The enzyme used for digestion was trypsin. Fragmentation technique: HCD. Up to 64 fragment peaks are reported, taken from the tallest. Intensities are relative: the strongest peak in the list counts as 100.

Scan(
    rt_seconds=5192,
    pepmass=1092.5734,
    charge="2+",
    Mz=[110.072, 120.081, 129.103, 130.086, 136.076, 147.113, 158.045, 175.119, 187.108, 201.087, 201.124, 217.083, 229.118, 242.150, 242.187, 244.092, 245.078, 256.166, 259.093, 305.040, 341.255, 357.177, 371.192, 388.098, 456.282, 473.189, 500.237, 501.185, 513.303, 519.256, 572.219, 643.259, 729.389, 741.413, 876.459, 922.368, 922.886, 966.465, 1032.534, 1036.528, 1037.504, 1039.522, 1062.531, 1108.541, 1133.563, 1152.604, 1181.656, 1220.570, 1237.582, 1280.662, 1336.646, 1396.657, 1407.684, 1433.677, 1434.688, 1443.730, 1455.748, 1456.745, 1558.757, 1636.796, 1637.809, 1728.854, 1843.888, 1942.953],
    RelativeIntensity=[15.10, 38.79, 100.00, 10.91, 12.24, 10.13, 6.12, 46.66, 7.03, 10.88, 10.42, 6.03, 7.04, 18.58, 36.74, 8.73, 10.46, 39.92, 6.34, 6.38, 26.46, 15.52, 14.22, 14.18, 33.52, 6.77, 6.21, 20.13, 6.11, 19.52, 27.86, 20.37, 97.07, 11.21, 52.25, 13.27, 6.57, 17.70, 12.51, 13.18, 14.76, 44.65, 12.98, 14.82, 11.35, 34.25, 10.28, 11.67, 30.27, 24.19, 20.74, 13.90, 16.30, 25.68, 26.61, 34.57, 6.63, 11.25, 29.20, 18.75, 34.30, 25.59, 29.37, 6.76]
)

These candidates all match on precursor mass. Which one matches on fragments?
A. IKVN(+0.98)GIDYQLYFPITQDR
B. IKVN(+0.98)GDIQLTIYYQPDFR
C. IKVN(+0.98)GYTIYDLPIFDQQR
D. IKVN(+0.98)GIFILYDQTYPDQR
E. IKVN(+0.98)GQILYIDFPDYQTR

Best fit: A

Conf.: 99%
Peak annotations:
729.389  y6
876.459  y7
175.119  y1
1039.522  y8
120.081  immonium F
242.187  b2
1443.730  y11
1152.604  y9
456.282  b4
1843.888  y15
1558.757  y12
341.255  b3
1728.854  y14
1280.662  y10
519.256  y4
242.150  internal QL
1032.534  b9
136.076  immonium Y
1456.745  b12 isotope
741.413  b7
201.124  internal ID-CO
244.092  internal QD
229.118  internal ID
1942.953  y16
1455.748  b12
513.303  b5